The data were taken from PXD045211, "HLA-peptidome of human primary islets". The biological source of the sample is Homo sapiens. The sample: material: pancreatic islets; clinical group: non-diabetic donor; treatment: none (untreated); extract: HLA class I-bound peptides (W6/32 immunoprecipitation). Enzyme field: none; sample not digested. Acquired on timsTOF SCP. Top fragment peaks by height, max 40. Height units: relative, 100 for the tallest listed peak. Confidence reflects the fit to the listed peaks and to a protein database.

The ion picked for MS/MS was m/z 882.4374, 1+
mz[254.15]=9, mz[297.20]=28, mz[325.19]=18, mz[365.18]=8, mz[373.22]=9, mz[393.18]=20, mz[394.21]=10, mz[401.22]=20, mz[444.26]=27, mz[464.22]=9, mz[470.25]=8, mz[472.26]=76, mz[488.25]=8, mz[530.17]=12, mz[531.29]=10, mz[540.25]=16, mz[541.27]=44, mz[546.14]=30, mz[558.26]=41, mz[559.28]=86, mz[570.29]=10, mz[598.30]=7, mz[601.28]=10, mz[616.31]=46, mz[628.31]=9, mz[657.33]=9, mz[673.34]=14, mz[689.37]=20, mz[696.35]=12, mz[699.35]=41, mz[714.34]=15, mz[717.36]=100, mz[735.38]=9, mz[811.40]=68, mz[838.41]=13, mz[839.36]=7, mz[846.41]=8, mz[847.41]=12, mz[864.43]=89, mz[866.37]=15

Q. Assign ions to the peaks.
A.
558.26,y(5)
657.33,y(6)
714.34,y(7)
811.40,y(8)
325.19,b(4)
472.26,b(5)
559.28,b(6)
616.31,b(7)
717.36,b(8)
393.18,y(4)-H2O
540.25,y(5)-H2O
696.35,y(7)-H2O
541.27,b(6)-H2O
598.30,b(7)-H2O
699.35,b(8)-H2O
297.20,a(4)
444.26,a(5)
531.29,a(6)
689.37,a(8)
864.43,precursor-H2O
254.15,int. PGV
401.22,int. PGVF
488.25,int. PGVFS

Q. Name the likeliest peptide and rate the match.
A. {"APGVFSGTF": "very high"}